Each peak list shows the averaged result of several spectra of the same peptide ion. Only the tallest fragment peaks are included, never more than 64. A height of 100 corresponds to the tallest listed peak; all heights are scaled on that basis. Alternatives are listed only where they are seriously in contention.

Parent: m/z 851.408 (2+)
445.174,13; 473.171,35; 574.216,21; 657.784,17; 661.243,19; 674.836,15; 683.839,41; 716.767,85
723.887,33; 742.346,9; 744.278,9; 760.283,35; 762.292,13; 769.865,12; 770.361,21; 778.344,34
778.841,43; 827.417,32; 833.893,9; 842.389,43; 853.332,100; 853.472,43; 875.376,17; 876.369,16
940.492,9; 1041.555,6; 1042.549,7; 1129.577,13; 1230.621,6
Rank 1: YGDHTSTITAEHIEK [very strong]
PTMs: none
Calculated monoisotopic mass: 1700.8006 Da
Matched intensity: 54%
Peak labels:
* 827.417 = y7
* 940.492 = y8
* 1041.555 = y9
* 683.839 = y12^2+
* 769.865 = y14^2+
* 473.171 = b4
* 574.216 = b5
* 661.243 = b6
* 762.292 = b7
* 875.376 = b8
* 778.344 = b14^2+
* 674.836 = y12-H2O^2+
* 744.278 = b7-H2O
* 445.174 = a4
* 842.389 = precursor-H2O^2+
* 770.361 = y14^2+ iso1
* 778.841 = b14^2+ iso1
* 876.369 = b8 iso1
* 1042.549 = y9 iso1

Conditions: Sample: Zea mays. The fragmentation method was CID.